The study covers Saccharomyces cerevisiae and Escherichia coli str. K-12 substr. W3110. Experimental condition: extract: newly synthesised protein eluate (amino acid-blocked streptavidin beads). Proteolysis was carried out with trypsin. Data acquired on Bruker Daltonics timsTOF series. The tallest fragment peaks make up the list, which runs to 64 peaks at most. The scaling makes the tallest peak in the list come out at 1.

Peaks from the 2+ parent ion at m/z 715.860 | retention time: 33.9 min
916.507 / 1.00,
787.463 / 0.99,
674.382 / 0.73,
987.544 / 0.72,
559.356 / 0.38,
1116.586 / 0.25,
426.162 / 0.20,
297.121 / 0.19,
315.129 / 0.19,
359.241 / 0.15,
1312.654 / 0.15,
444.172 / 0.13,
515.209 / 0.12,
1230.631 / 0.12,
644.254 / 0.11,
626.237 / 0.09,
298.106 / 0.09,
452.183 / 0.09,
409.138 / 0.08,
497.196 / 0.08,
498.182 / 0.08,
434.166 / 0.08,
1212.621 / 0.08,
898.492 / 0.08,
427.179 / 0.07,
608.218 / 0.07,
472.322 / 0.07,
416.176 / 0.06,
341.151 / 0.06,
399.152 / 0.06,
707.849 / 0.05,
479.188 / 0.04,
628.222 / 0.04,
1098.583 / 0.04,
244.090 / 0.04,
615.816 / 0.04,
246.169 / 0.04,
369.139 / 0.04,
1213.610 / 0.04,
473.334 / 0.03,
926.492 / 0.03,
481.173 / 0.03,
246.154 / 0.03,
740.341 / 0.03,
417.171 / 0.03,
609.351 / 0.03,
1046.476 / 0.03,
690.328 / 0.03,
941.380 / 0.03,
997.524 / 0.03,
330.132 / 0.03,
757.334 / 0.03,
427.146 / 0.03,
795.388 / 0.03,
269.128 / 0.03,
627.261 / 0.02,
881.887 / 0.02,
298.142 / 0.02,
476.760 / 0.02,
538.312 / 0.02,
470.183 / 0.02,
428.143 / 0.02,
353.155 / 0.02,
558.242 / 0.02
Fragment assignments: 916.51 [y8], 787.46 [y7], 674.38 [y6], 987.54 [y9], 559.36 [y5], 1116.59 [y10], 426.16 [b4-H2O], 297.12 [b3-H2O], 315.13 [b3], 359.24 [y3], 444.17 [b4], 515.21 [b5], 1230.63 [y11], 644.25 [b6], 626.24 [b6-H2O], 298.11 [b3-NH3], 497.20 [b5-H2O], 498.18 [b5-NH3], 1212.62 [y11-H2O], 898.49 [y8-H2O], 472.32 [y4], 416.18 [a4], 1098.58 [y10-H2O], 244.09 [int NE], 615.82 [y11²⁺], 1213.61 [y11-NH3], 246.15 [y2], 941.38 [b9-H2O], 757.33 [b7], 427.15 [b4-NH3]
Possible peptides:
1. EANEAELDSILAR (0.99)
Formula: C59H99N17O24
From protein: Uronate isomerase (uxaC, Q8XAI7)
Position in protein: 248-260
Species: Escherichia coli
Neutral mass: 1429.705 Da
Specificity: one end was not made by the enzyme
Order taken from the database: E1-A2, A12-R13